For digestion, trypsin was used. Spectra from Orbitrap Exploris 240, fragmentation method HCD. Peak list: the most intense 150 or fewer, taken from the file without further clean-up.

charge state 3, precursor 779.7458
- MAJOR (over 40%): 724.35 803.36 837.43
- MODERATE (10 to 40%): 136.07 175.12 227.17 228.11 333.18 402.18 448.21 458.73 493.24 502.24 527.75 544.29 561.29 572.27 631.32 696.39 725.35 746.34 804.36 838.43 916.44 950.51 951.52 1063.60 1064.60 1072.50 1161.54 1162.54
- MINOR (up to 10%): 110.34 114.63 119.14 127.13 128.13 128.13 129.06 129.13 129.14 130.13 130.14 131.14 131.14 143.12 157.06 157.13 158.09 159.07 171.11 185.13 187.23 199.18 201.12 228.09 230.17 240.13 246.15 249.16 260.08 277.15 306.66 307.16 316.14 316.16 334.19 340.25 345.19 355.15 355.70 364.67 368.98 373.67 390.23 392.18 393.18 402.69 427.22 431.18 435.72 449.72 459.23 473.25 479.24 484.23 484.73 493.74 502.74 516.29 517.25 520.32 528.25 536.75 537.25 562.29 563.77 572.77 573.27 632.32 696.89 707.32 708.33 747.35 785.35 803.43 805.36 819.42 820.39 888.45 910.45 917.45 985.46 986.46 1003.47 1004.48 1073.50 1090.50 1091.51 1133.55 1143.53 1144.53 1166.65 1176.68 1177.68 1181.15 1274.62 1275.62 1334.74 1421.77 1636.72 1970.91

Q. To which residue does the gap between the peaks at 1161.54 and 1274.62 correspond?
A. The gap is 113.08, which matches leucine or isoleucine (L/I), residue mass 113.08.

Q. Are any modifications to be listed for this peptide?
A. Yes, this peptide has a TMT 6/10/11-plex tag on the N-terminus.

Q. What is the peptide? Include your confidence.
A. (tmt)-DQASDGLSSALLILYLDSAR (firm, 99%)

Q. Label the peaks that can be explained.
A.
127.13 reporter
128.13 reporter
128.13 reporter
129.13 reporter
129.14 reporter
130.13 reporter
130.14 reporter
131.14 reporter
131.14 reporter
136.07 immonium Y
143.12 int GL-CO
157.13 int AL-CO
158.09 y1-NH3
159.07 int AS
171.11 int GL
175.12 y1
185.13 int AL
199.18 int LL-CO
201.12 int LS
227.17 int LL
230.17 whole tag
246.15 y2
249.16 int LY-CO
260.08 int SDG
277.15 int LY
316.14 int LDS
316.16 y3-NH3
333.18 y3
334.19 y3 isotope
340.25 int LLI
345.19 b1
390.23 int ILY
392.18 int YLD
431.18 y4-NH3
448.21 y4
473.25 b2
516.29 a3
544.29 b3
561.29 y5
562.29 y5 isotope
631.32 b4
632.32 b4 isotope
707.32 y6-NH3
708.33 y6-NH3 isotope
724.35 y6
725.35 y6 isotope
746.34 b5
747.35 b5 isotope
785.35 b6-H2O
803.36 b6
804.36 b6 isotope
805.36 b6 2nd isotope
819.42 y7-H2O
837.43 y7
838.43 y7 isotope
888.45 a7
916.44 b7
917.45 b7 isotope
950.51 y8
951.52 y8 isotope
985.46 b8-H2O
986.46 b8-H2O isotope
1003.47 b8
1004.48 b8 isotope
1063.60 y9
1064.60 y9 isotope
1072.50 b9-H2O
1073.50 b9-H2O isotope
1090.50 b9
1091.51 b9 isotope
1133.55 a10
1143.53 b10-H2O
1144.53 b10-H2O isotope
1161.54 b10
1162.54 b10 isotope
1176.68 y10
1177.68 y10 isotope
1274.62 b11
1275.62 b11 isotope
1334.74 y12
1421.77 y13

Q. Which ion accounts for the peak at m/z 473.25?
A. The ion b2 gives the peak at m/z 473.25; it corresponds to the first 2 residues (DQ), charge 1+.

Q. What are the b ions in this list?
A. b1, b2, b3, b4, b5, b6, b7, b8, b9, b10 and b11.

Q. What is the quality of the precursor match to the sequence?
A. Expected m/z 779.7548; deviation -11.6 ppm.